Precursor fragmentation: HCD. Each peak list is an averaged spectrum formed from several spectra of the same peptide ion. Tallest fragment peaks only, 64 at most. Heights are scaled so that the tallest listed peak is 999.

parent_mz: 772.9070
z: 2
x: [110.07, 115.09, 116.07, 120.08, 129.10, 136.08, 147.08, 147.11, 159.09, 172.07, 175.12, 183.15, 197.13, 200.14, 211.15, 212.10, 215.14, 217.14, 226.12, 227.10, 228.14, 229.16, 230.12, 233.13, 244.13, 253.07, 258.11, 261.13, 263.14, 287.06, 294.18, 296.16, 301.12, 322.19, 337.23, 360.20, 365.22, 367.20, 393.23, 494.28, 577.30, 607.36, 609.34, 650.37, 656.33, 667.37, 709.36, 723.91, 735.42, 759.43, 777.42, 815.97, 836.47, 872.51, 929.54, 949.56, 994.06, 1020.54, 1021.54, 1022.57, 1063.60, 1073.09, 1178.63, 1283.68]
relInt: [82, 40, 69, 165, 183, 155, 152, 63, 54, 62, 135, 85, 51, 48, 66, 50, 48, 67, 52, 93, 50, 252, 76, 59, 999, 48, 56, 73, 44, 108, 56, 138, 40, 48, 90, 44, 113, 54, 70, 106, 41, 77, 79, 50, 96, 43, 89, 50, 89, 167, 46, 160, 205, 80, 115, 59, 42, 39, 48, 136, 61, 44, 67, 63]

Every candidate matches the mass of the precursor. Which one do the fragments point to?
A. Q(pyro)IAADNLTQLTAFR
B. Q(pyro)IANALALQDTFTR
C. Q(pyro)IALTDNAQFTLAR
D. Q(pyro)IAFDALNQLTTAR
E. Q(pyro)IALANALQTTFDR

Choose A, Q(pyro)IAADNLTQLTAFR. b and y ions that find a matching peak: 13 for A, 3 for B, 4 for C, 3 for D and 2 for E.

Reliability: almost certain, 99%
Matched peaks: y1 at 175.12, y2 at 322.19, y3 at 393.23, y4 at 494.28, y5 at 607.36, y6 at 735.42, y7 at 836.47, y8 at 949.56, y9 at 1063.60, y10 at 1178.63, b3 at 296.16, b4 at 367.20, b7 at 709.36, a2 at 197.13, internal AAD at 258.11, internal ADN at 301.12, imm. F at 120.08